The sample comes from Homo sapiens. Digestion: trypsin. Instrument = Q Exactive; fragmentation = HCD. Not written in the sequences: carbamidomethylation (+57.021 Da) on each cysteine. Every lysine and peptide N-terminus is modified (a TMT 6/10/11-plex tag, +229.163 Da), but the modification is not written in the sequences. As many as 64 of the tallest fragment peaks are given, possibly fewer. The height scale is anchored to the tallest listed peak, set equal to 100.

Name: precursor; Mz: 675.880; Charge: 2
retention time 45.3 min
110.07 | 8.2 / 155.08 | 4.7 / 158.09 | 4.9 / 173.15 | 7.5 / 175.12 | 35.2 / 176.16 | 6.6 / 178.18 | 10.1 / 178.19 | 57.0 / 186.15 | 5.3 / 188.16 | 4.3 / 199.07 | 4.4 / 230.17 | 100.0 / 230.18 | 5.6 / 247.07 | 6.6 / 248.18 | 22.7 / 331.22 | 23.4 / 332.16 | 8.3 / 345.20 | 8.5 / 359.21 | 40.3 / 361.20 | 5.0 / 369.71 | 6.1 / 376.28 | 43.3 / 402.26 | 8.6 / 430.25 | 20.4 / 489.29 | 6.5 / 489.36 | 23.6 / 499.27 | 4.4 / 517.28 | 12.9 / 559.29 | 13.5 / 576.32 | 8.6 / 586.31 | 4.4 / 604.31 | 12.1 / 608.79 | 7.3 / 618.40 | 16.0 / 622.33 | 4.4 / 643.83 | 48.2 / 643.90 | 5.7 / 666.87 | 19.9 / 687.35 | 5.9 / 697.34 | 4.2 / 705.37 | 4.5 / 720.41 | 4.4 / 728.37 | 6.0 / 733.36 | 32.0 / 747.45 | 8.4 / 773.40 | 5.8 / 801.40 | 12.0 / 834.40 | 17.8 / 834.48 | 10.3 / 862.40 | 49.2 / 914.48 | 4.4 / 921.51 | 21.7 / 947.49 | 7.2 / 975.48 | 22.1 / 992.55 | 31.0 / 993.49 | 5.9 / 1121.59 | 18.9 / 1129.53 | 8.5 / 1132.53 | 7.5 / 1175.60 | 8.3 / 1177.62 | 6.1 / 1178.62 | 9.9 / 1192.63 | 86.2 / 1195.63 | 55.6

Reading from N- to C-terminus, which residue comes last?
The residue is lysine (K).

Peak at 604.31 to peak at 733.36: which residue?
The difference is 129.05, which corresponds to glutamate (E), residue mass 129.04.

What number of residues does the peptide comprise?
Length: 8 residues.

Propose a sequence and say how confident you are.
  EASSEELK, 0.99

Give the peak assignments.
230.17 is cleaved tag | 862.40 is b6 | 376.28 is y1 | 359.21 is b1 | 733.36 is b5 | 992.55 is y7 | 489.36 is y2 | 331.22 is a1 | 975.48 is b7 | 921.51 is y6 | 430.25 is b2 | 666.87 is parent-H2O 2+ | 834.40 is a6 | 618.40 is y3 | 517.28 is b3 | 604.31 is b4 | 834.48 is y5 | 402.26 is a2 | 576.32 is a4 | 747.45 is y4 | 947.49 is a7 | 489.29 is a3 | 705.37 is a5 | 586.31 is b4-H2O | 499.27 is b3-H2O

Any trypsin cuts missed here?
No missed cleavages.

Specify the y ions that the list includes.
y1, y2, y3, y4, y5, y6 and y7.